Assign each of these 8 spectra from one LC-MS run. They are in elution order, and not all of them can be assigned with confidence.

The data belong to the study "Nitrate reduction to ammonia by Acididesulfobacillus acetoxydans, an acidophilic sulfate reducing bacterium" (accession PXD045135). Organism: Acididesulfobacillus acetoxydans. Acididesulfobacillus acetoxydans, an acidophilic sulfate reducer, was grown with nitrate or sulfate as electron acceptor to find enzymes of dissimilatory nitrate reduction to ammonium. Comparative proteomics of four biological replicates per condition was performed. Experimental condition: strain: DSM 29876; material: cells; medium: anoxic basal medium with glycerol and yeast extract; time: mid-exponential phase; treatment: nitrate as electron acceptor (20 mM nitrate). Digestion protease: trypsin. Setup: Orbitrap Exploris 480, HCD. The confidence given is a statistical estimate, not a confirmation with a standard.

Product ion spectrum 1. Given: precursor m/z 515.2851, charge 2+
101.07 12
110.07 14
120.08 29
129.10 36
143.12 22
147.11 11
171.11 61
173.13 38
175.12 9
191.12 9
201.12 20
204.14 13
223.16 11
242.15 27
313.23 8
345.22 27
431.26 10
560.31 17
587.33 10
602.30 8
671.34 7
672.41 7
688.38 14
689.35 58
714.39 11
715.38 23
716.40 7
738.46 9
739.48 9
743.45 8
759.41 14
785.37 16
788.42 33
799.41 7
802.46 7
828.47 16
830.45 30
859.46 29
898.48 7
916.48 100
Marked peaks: y1 (147.11), y2 (204.14), y4 (431.26), y5 (560.31), y6 (689.35), y7 (788.42), y8 (859.46), y9 (916.48), b2 (171.11), b3 (242.15), y1-H2O (129.10), y6-H2O (671.34), a2 (143.12)
Proposed peptide: IGAVEENIGK
Assignment confidence: very high

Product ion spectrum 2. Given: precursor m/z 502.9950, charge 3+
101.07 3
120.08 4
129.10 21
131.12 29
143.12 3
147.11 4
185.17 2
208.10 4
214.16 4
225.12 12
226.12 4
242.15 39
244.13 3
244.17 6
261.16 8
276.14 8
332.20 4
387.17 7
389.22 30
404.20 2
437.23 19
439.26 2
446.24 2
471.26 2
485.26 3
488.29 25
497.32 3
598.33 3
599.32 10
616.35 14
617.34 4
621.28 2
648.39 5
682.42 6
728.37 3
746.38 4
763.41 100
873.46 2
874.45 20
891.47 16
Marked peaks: y1 (147.11), y2 (244.17), y6 (682.42), y1-H2O (129.10), parent-NH3+++ (497.32)
Proposed peptide: KLVVSVAKPVLEPK
Assignment confidence: low
Probable co-eluting peptide: IQFQVGANK/2 at m/z 502.78, with b2 (242.15), y2 (261.16), y3 (332.20), b3 (389.22), y5 (488.29), b5 (616.35), y7 (763.41), y8 (891.47)

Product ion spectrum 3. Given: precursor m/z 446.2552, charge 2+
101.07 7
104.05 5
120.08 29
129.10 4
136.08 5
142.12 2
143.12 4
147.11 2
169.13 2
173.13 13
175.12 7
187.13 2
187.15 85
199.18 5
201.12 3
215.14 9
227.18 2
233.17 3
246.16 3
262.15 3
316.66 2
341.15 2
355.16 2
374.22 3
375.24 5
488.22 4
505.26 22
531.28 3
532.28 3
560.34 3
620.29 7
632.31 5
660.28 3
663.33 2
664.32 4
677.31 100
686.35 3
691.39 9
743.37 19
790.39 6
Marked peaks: y1 (147.11), y5 (560.34), y6 (691.39), b2 (201.12), y1-H2O (129.10), a2 (173.13), imm. Q (101.07), imm. M (104.05)
Proposed peptide: SLMTLQAK
Assignment confidence: high

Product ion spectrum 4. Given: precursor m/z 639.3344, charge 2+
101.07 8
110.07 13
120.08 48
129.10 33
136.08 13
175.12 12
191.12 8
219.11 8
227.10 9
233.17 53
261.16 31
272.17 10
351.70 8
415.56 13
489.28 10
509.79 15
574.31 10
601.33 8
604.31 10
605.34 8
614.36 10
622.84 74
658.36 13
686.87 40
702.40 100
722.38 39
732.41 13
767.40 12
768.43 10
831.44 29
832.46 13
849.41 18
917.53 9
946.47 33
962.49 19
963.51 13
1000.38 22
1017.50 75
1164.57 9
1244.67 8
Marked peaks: y1 (175.12), y2 (272.17), y5 (605.34), y6 (702.40), y6++ (351.70), y7 (831.44), y8 (946.47), y9 (1017.50), y10 (1164.57), b2 (261.16), a2 (233.17), internal FA-CO (191.12), internal FA (219.11), internal EP (227.10), imm. F (120.08), imm. Y (136.08)
Proposed peptide: LFADEPGYLPR
Assignment confidence: very high

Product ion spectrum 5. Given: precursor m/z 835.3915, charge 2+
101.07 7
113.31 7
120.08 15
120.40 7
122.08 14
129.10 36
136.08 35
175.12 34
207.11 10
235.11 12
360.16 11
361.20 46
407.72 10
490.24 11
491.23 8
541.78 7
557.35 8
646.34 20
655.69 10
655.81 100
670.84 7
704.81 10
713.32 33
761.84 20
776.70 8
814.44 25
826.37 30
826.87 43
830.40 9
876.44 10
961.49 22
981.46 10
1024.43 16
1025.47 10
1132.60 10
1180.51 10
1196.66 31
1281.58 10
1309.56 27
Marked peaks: y1 (175.12), y2 (361.20), y3 (490.24), y4 (646.34), y7 (981.46), y7++ (491.23), y10++ (655.81), y11++ (713.32), y12++ (761.84), b3 (360.16), b9 (1024.43), b10 (1180.51), b11 (1309.56), y11-NH3++ (704.81), a11 (1281.58), parent-H2O++ (826.37), parent-NH3++ (826.87), imm. F (120.08), imm. Y (136.08)
Proposed peptide: FPDLSEGYDREWR
Assignment confidence: very high

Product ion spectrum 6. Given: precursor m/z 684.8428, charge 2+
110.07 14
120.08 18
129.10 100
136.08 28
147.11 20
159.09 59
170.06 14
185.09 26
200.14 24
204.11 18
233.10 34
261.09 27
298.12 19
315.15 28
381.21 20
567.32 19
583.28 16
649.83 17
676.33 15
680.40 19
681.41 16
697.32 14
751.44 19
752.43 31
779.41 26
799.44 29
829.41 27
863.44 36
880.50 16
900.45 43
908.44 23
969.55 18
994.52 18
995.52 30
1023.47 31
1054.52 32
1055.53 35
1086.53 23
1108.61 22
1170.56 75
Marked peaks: y1 (147.11), y5 (583.28), y6 (697.32), y9 (1054.52), b2 (315.15), y1-H2O (129.10), b2-NH3 (298.12), parent-NH3++ (676.33), imm. Y (136.08), imm. W (159.09), y9 isotope (1055.53)
Proposed peptide: WQLMINGESYK
Assignment confidence: high
Probable co-eluting peptide: EMLDQALSVYAK/2 at m/z 684.35, with b2 (261.09), y3 (381.21), y5 (567.32), y7 (751.44), y9 (994.52)

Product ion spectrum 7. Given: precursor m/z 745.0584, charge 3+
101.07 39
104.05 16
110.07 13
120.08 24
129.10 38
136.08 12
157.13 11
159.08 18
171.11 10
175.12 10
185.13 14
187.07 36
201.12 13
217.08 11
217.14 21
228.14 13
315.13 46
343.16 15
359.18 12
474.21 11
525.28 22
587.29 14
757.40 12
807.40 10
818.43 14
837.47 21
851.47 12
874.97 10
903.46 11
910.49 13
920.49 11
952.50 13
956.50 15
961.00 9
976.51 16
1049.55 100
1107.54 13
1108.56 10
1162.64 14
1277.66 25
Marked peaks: y7 (837.47), y8 (952.50), y9 (1049.55), y9++ (525.28), y10 (1162.64), y11 (1277.66), y14++ (818.43), y15++ (874.97), y16++ (910.49), b2 (187.07), b3 (315.13), b9 (956.50), y1-H2O (129.10), a2 (159.08), internal AL-CO (157.13), internal VA (171.11), internal AL (185.13), internal QV (228.14), internal NLD (343.16), internal LMN (359.18), internal MNLD (474.21), imm. Q (101.07), imm. M (104.05), imm. F (120.08)
Proposed peptide: GEQVALMNLDIPDGLMNKFK
Assignment confidence: very high

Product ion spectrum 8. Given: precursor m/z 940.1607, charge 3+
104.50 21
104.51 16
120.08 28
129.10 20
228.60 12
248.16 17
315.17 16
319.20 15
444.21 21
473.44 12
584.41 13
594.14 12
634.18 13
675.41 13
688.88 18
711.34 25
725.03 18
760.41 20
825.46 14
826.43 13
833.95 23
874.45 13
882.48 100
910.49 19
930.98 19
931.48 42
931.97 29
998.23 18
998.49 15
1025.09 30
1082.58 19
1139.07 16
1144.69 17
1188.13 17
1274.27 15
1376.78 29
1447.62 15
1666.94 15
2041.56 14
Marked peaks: y5 (711.34), y11 (1376.78), y11++ (688.88), y16++ (910.49), y21++ (1188.13), b3 (315.17), b4 (444.21), imm. F (120.08)
Proposed peptide: NSLEVLDLDAVDGTPVLDIKPYFER
Assignment confidence: low